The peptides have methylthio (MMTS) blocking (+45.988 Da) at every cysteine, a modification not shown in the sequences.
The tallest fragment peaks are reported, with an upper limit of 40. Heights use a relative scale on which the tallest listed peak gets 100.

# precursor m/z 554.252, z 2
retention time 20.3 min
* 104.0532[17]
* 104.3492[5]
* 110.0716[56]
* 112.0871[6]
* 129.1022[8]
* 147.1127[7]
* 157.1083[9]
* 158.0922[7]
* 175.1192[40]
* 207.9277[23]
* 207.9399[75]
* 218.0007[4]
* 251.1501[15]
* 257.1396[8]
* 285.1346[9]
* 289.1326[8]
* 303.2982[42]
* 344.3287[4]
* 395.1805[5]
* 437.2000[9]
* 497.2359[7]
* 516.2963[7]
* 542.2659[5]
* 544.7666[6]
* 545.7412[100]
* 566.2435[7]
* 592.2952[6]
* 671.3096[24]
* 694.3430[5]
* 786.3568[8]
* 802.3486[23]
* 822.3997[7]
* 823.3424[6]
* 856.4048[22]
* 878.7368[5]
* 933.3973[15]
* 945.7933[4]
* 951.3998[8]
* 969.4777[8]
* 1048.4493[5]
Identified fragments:
175.1192  y1
437.2000  y3
566.2435  y4
823.3424  y6
951.3998  y7
542.2659  b4
671.3096  b5
802.3486  b6
933.3973  b7
157.1083  y1-H2O
158.0922  y1-NH3
289.1326  y2-NH3
545.7412  parent-NH3++
104.0532  immonium M
112.0871  immonium R-NH3
Assignment: RQQEEMMR 90%
Mods: none; Molecular formula: C42H74N16O15S2; Monoisotopic mass: 1106.4961 Da; Explained intensity: 45%; Cleavages seen: 6 of 7; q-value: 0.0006; Protein match: Non-POU domain-containing octamer-binding protein (Nono, Q99K48); Organism: Mus musculus; Order taken from the database: Q3-E4

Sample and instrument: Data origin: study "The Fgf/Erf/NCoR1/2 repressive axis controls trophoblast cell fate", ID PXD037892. Organism: Mus musculus. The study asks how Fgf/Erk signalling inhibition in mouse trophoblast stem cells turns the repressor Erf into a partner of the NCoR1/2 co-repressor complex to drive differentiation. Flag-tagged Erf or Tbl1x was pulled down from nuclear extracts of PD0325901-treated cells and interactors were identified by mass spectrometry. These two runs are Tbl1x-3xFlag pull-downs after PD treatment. The sample: strain: TSGFP trophoblast stem cell line; material: trophoblast stem cells; genotype: Tbl1x-3xFlag overexpression; treatment: PD0325901; dose: 3 µM; extract: anti-FLAG co-immunoprecipitation of nuclear extract, on-bead digest; method: Q Exactive HF. Proteolysis was carried out with trypsin. Fragmentation mode: HCD.